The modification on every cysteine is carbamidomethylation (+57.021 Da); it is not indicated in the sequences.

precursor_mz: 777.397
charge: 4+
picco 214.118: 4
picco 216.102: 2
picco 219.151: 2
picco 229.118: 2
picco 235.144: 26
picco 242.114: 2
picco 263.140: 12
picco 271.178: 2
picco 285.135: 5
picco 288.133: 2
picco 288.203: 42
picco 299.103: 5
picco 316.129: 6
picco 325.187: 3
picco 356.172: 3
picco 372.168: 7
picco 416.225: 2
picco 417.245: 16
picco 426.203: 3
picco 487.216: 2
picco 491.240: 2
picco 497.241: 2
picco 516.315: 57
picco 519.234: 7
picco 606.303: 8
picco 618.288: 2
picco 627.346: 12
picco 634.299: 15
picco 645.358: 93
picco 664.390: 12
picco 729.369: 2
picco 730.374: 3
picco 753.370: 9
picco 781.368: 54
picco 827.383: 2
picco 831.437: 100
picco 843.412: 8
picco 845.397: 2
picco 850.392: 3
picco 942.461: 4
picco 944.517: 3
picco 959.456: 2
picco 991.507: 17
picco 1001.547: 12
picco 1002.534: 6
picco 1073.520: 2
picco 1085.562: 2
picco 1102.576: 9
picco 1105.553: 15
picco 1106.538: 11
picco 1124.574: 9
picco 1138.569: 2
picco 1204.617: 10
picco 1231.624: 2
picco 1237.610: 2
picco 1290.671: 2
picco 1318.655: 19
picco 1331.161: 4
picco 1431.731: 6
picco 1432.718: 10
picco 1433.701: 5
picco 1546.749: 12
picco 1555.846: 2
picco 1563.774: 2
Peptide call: YVYAHFPINVNLDKNSETGLWEVEIR
How sure: 0.99
Modifications: none; Elemental formula: C143H212N36O42; Calculated mass: 3105.5560 Da; Share of listed intensity explained: 86%; Backbone bonds with an ion: 21 of 25; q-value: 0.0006; Species: Verticillium dahliae; Neutral mass: 3105.559 Da; Residues the ladder does not order: Y1-V2, P7-I8, N15-S16, I25-R26
Identified fragments: {"y6": 831.437, "y5": 645.358, "y4": 516.315, "b6": 781.368, "y2": 288.203, "a2": 235.144, "b11": 1318.655, "b8": 991.507, "y3": 417.245, "b9": 1105.553, "b5": 634.299, "b2": 263.140, "y8": 1001.547, "y5-H2O": 627.346, "b13": 1546.749, "b10": 1204.617, "y12": 1432.718, "y9": 1102.576, "a6": 753.370, "a5": 606.303, "int(YAH)": 372.168, "int(YAHF)": 519.234, "int(WE)": 316.129, "b12": 1431.731, "int(HF)": 285.135, "int(NV)": 214.118, "b3": 426.203, "int(AHF)": 356.172, "int(PIN)": 325.187, "y7": 944.517, "y10": 1231.624, "int(LD)": 229.118, "y2-NH3": 271.178, "b19-NH3^2": 1073.520, "a11": 1290.671, "b20^2": 1138.569, "y6^2": 416.225, "int(WE-CO)": 288.133, "b4": 497.241, "y9-NH3": 1085.562}

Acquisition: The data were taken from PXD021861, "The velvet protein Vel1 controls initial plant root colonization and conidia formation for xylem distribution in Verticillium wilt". Sample from Verticillium dahliae JR2. Sample conditions: strain: JR2; material: mycelium; medium: potato dextrose medium; time: 72 h growth; extract: GFP-Trap affinity pull-down. The digest was prepared with trypsin. The instrument used was Q Exactive HF. Peaks come from MaxQuant's processed lists, in which most multiply charged fragments are given as 1+.